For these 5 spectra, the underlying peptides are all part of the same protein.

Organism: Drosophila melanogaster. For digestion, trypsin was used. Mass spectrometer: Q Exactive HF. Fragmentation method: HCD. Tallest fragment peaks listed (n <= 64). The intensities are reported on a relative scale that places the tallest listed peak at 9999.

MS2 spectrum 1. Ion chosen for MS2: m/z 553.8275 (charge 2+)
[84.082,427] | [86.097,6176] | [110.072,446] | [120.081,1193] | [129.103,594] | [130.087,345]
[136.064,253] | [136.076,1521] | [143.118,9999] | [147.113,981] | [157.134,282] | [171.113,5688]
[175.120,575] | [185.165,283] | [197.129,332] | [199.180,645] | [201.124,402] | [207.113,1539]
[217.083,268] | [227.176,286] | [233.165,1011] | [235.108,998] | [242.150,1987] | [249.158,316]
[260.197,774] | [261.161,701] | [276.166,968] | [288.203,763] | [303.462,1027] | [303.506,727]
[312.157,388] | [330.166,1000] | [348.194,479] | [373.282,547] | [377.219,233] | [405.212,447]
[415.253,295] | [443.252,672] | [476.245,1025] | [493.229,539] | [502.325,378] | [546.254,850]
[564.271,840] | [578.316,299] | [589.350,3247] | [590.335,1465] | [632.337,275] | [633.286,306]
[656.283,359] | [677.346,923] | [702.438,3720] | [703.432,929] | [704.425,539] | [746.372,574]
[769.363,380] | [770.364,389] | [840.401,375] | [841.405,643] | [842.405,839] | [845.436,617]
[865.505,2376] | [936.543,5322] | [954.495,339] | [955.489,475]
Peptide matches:
#1 AVAYLSEIIK (confidence 99%)
Peak labels:
84.082 → imm. K-NH3
86.097 → imm. L/I
129.103 → y1-H2O
130.087 → y1-NH3
136.076 → imm. Y
143.118 → a2
147.113 → y1
171.113 → b2
199.180 → int. II-CO
201.124 → int. LS
207.113 → int. AY-CO
217.083 → int. SE
227.176 → int. II
235.108 → int. AY
242.150 → b3
260.197 → y2
312.157 → int. LSE-H2O
330.166 → int. LSE
348.194 → int. AYL
373.282 → y3
377.219 → a4
405.212 → b4
443.252 → int. LSEI
493.229 → int. YLSE
502.325 → y4
589.350 → y5
702.438 → y6
865.505 → y7
936.543 → y8
Probable second peptide in the scan: FAHENGIALIIAETR (3+, m/z 552.30): y1 175.120, y2 276.166, y4 476.245, b6 656.283, b7 769.363, b8 840.401

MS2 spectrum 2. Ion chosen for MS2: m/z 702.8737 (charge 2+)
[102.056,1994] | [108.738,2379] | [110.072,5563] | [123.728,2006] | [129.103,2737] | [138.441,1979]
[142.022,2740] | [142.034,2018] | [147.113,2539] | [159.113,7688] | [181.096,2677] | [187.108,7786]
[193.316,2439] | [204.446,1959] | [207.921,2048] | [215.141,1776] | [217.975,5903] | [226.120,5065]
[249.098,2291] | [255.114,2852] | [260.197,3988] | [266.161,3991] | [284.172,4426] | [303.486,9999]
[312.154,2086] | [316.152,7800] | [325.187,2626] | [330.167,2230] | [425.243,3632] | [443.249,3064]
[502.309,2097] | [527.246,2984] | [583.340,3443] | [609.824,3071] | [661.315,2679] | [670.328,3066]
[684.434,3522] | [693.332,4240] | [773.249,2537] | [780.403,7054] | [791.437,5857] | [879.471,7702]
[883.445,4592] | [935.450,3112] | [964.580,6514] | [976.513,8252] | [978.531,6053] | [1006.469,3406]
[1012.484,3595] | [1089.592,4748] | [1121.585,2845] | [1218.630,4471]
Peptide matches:
#1 SVEINAAHWIHK (confidence 99%)
Peak labels:
102.056 → imm. E
110.072 → imm. H
129.103 → y1-H2O
147.113 → y1
159.113 → a2
187.108 → b2
266.161 → y2-H2O
284.172 → y2
316.152 → b3
583.340 → y4
609.824 → y10(2+)
791.437 → y6
976.513 → y8
1089.592 → y9
1121.585 → b10
1218.630 → y10

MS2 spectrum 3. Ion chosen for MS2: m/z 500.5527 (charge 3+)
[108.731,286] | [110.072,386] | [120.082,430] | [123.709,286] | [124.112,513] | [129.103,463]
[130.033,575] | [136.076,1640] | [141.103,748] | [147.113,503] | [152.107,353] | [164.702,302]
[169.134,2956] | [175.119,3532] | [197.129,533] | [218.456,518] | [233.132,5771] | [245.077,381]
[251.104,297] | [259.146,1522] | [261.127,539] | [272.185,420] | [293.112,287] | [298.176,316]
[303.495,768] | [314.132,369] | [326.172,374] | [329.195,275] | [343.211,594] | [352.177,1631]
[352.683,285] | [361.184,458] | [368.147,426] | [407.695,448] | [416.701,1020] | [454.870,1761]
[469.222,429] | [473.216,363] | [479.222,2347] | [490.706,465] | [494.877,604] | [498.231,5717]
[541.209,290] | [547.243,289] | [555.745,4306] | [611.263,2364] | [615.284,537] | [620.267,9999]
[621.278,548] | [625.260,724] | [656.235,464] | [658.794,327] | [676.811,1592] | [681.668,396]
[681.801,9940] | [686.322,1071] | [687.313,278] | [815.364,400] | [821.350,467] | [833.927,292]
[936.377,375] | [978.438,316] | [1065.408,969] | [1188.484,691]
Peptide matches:
#1 M[Oxidation]IEDYEADRADR (confidence 99%)
Peak labels:
136.076 → imm. Y
175.119 → y1
197.129 → b2-CH4SO
233.132 → a2
245.077 → int. ED
259.146 → y4(2+)
261.127 → b2
293.112 → int. YE
326.172 → b3-CH4SO
352.177 → y6(2+)
361.184 → y3
407.695 → y7-H2O(2+)
416.701 → y7(2+)
479.222 → prec-CH4SO(3+)
494.877 → prec-NH3(3+)
498.231 → y8(2+)
555.745 → y9(2+)
611.263 → y10-H2O(2+)
615.284 → y5-NH3
620.267 → y10(2+)
676.811 → y11(2+)
686.322 → y6-NH3
815.364 → y7-NH3
978.438 → y8-NH3

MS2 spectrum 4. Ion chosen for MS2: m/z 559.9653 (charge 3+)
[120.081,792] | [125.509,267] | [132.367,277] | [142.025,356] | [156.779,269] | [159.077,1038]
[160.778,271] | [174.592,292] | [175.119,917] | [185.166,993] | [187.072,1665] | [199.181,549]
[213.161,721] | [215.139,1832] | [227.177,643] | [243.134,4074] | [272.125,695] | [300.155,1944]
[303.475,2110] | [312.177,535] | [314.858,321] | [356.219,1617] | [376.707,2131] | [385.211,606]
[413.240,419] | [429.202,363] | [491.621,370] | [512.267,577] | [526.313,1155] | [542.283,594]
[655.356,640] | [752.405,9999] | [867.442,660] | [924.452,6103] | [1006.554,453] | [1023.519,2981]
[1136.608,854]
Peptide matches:
#1 DAILEIVGDPETLHR (confidence 99%)
Peak labels:
159.077 → a2
175.119 → y1
185.166 → int. IV-CO
187.072 → b2
199.181 → int. IL-CO
213.161 → int. IV
215.139 → int. TL
227.177 → int. IL
243.134 → int. LE
272.125 → int. VGD
300.155 → b3
312.177 → y2
356.219 → int. ILE
376.707 → y6(2+)
385.211 → int. IVGD
413.240 → b4
512.267 → y9(2+)
526.313 → y4
542.283 → b5
752.405 → y6
867.442 → y7
924.452 → y8
1136.608 → y10

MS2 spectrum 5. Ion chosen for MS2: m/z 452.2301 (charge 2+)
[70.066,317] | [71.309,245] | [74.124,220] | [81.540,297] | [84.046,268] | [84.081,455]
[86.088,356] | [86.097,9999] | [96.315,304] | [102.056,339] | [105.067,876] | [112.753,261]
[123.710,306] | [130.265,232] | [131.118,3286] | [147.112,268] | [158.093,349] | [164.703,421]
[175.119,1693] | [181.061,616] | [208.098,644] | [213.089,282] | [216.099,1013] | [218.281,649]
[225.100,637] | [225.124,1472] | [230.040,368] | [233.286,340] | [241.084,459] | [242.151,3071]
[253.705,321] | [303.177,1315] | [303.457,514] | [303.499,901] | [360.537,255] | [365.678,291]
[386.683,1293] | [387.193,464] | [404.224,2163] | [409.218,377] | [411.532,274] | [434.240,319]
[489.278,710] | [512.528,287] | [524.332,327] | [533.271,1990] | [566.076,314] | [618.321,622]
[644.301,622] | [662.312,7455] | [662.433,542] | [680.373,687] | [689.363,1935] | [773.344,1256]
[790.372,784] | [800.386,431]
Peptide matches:
#1 LQEETGAR (confidence 99%)
Peak labels:
84.046 → imm. E-H2O
86.097 → imm. L/I
102.056 → imm. E
158.093 → y1-NH3
175.119 → y1
225.124 → b2-NH3
242.151 → b2
303.177 → y3
386.683 → y7-H2O(2+)
387.193 → y4-NH3
404.224 → y4
533.271 → y5
644.301 → y6-H2O
662.312 → y6
773.344 → y7-NH3
790.372 → y7

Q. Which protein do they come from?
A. Drosophila dodeca-satellite protein 1 (Dp1, Q9U982).

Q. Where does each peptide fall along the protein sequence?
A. LQEETGAR (266-273), SVEINAAHWIHK (384-395), AVAYLSEIIK (436-445), MIEDYEADRADR (1058-1069), DAILEIVGDPETLHR (1134-1148).

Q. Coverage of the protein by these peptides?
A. 57 of 1301 residues (4%).